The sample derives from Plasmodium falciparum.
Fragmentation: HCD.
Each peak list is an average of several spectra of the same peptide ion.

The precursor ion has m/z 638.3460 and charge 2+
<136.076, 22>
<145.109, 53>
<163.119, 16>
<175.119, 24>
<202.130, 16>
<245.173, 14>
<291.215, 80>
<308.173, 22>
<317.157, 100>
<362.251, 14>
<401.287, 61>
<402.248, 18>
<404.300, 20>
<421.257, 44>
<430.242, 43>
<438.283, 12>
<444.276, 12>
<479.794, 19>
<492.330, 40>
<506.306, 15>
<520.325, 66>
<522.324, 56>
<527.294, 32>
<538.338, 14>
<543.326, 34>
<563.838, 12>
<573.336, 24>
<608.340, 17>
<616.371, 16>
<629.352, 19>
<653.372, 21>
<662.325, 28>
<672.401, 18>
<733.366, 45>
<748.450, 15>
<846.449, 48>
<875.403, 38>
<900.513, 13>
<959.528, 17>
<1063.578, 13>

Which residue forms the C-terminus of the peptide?
R, that is, arginine.

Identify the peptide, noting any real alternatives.
- (+144.10)-GDILC(+57.02)GDILR - 0.99

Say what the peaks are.
145.109 tag ion, 175.119 y1, 202.130 b1, 317.157 b2, 401.287 y3, 402.248 a3, 430.242 b3, 543.326 b4, 573.336 y5, 733.366 y6, 846.449 y7, 875.403 b7, 959.528 y8

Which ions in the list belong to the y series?
y1, y3, y5, y6, y7 and y8.

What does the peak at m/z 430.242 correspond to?
Peak m/z 430.242 -> b3: the first 3 residues (GDI), charge 1+.

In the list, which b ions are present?
b1, b2, b3, b4 and b7.